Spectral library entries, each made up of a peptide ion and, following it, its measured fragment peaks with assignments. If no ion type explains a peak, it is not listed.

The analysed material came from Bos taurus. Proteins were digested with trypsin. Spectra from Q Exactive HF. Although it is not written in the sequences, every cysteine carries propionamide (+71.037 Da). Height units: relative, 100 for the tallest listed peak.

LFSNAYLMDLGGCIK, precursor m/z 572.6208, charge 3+
120.081 73 imm F
129.102 47 y1-H2O
130.086 21 y1-NH3
136.075 65 imm Y
147.112 43 y1
228.134 15 int(LGG)
233.164 28 a2
260.197 12 y2
273.119 19 int(SNA)
289.094 13 int(GGC)
491.265 13 y4
533.270 17 b5
548.285 100 y5
661.372 24 y6
696.337 15 b6
776.394 42 y7
907.436 27 y8
How sure: fairly confident, 95%

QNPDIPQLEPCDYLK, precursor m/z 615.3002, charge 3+
129.102 9 y1-H2O
130.086 8 y1-NH3
136.076 17 imm Y
147.113 13 y1
213.087 15 int(PD)
215.138 17 int(LE-CO)
225.098 6 b2-H2O
226.119 44 int(PQ)
243.108 16 b2
243.134 13 int(LE)
272.105 6 int(PC)
326.171 11 int(PDI)
339.202 9 int(IPQ)
387.134 18 int(PCD)
405.197 25 y6²⁺
423.258 7 y3
437.177 7 b4-H2O
438.160 18 b4-NH3
455.185 10 b4
468.245 14 int(PQLE)
538.287 8 y4
540.275 8 a5
568.272 44 b5
609.298 7 prec-H2O³⁺
663.275 10 int(PCDYL)
665.322 10 b6
712.330 8 y5
775.372 7 b7-H2O
793.380 26 b7
809.385 100 y6
920.419 10 y7-H2O
938.432 12 y7
1051.502 14 y8
How sure: confident, 99%

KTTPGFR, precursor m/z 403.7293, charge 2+
70.065 2 imm P
74.060 6 imm T
84.081 100 imm K-NH3
101.107 8 a1
112.087 3 imm R-NH3
120.081 2 imm F
158.092 3 y1-NH3
175.119 30 y1
212.139 8 b2-H2O
213.122 4 b2-NH3
230.150 4 b2
238.634 6 y4²⁺
280.153 2 y5-H2O²⁺
379.207 3 y3
394.726 10 prec-H2O²⁺
395.219 11 prec-NH3²⁺
459.234 6 y4-NH3
476.261 37 y4
559.291 2 y5-H2O
577.307 25 y5
660.342 4 y6-H2O
678.353 27 y6
How sure: confident, 99%